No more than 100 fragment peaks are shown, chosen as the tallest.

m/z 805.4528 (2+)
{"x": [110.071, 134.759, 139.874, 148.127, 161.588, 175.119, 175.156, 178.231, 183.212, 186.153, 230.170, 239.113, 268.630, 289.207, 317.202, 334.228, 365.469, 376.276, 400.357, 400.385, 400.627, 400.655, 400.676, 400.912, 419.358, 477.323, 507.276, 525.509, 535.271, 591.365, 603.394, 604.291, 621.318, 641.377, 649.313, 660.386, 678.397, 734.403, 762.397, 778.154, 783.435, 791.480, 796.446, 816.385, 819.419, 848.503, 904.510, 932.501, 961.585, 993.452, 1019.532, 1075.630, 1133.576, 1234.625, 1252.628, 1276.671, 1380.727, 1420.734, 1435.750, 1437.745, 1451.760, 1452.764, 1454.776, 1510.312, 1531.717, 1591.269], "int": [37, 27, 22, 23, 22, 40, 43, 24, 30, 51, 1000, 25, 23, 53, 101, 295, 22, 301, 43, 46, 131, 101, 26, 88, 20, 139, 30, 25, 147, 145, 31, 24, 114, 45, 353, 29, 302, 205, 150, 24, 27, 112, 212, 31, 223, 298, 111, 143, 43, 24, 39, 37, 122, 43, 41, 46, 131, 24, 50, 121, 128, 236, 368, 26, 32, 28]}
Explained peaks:
ion	m/z
cleaved tag	230.170
a1	289.207
b1	317.202
y1	376.276
y2	477.323
a2	507.276
b2	535.271
y3	591.365
a3	621.318
b3	649.313
y4-H2O	660.386
y4	678.397
a4	734.403
b4	762.397
y5	791.480
p-H2O²⁺	796.446
b5	819.419
y6	848.503
a6	904.510
b6	932.501
y7	961.585
b7	1019.532
y8	1075.630
b8	1133.576
b9	1234.625
y9-NH3	1276.671
Putative peptide: [+229.1629]-SW[+31.9898]NLGLSNTK[+229.1629] (90%)
Modified residues: a TMT 6/10/11-plex tag on the N-terminus, dioxidation on W2 and a TMT 6/10/11-plex tag on K10
Molecular formula: C65[13C]8H118N16[15N]2O22
Calculated monoisotopic mass: 1608.8877 Da
Mass error: +2.1 ppm
Intensity explained: 64%
Backbone bonds with an ion: 9 of 9
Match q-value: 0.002
From protein: Cation-independent mannose-6-phosphate receptor (Igf2r, G3V824)
Observed mass: 1608.891 Da

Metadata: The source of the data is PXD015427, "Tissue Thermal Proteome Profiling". Sample: Rattus norvegicus. Heated tissue or blood lysates processed with modified SP3, trypsin digestion, TMT10 labelling; shotgun LC-MS/MS on Q Exactive and Orbitrap Fusion Lumos. Digestion of the proteins employed trypsin. Peptide fragmentation: HCD.